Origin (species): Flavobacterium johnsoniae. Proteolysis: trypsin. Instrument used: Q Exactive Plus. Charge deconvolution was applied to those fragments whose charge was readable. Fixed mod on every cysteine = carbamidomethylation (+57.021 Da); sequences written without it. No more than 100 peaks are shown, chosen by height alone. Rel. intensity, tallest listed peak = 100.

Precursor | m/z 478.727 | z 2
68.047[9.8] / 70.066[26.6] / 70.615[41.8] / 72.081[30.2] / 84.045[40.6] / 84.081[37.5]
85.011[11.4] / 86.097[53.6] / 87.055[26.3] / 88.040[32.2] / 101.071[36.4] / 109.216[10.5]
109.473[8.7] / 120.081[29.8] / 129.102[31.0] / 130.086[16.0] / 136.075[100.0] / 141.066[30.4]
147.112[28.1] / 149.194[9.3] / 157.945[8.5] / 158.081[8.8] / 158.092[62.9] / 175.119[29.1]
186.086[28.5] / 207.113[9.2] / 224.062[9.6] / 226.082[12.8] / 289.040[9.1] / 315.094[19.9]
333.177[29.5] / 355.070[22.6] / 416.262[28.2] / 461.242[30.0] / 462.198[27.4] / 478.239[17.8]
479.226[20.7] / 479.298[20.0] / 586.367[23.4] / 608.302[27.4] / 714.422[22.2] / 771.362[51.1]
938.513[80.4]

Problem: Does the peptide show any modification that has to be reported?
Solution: No, none to report.

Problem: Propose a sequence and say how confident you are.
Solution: NAYFQGEK - 99%

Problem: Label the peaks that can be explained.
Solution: 84.045: E-18 immonium | 84.081: K-17 immonium | 87.055: a(1) | 101.071: Q immonium | 120.081: F immonium | 129.102: y(1)-18 | 130.086: y(1)-17 | 136.075: Y immonium | 147.112: y(1) | 158.092: a(2) | 186.086: b(2) | 333.177: y(3) | 461.242: y(4) | 462.198: internal-FQGE | 608.302: y(5) | 771.362: y(6)

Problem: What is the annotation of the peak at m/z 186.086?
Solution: m/z 186.086 is due to b(2), that is, the first 2 residues (NA), charge 1+.

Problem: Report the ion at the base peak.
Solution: That peak, m/z 136.075, is Y immonium: the immonium ion of tyrosine.

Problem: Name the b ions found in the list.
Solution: b2.

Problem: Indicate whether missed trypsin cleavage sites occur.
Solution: None present.